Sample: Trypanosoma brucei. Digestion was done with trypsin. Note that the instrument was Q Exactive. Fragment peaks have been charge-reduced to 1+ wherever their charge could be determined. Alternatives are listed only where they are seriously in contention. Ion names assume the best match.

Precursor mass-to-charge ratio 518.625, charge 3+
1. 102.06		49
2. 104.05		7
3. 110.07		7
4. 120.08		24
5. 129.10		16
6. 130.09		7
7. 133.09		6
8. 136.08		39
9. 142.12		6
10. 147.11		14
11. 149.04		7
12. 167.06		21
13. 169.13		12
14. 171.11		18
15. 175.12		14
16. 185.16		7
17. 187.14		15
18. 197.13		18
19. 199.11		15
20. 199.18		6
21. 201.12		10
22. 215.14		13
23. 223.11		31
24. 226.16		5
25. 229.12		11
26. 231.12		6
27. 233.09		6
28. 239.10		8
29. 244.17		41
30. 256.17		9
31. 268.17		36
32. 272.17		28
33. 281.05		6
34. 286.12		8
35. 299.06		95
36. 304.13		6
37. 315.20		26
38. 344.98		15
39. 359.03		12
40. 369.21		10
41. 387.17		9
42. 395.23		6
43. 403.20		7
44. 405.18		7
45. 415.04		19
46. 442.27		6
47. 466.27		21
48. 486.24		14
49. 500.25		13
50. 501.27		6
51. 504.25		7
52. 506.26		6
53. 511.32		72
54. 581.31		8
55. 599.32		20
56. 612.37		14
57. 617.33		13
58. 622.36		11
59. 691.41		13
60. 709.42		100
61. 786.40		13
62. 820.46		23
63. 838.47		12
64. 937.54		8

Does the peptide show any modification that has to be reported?
None to report.

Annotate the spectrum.
147.11 (y1), 244.17 (y2), 315.20 (y3), 511.32 (y5), 256.17 (y5++), 612.37 (y6), 709.42 (y7), 838.47 (y8), 937.54 (y9), 215.14 (b2), 617.33 (b6), 129.10 (y1-H2O), 130.09 (y1-NH3), 226.16 (y2-H2O), 691.41 (y7-H2O), 820.46 (y8-H2O), 197.13 (b2-H2O), 268.17 (b3-H2O), 369.21 (b4-H2O), 500.25 (b5-H2O), 599.32 (b6-H2O), 187.14 (a2), 171.11 (int VA), 199.11 (int PT), 201.12 (int VE-CO), 229.12 (int VE), 231.12 (int MV), 233.09 (int TM), 286.12 (int ATM-H2O), 304.13 (int ATM), 395.23 (int PTPV), 403.20 (int ATMV), 405.18 (int TATM), 466.27 (int PTPVA), 102.06 (immonium E), 104.05 (immonium M)

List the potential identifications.
  LTATMVVEPTPVAPK (99%)

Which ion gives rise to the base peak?
m/z 709.42 is y7: the last 7 residues (PTPVAPK), charge 1+.

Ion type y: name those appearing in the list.
y1, y2, y3, y5, y6, y7, y8 and y9.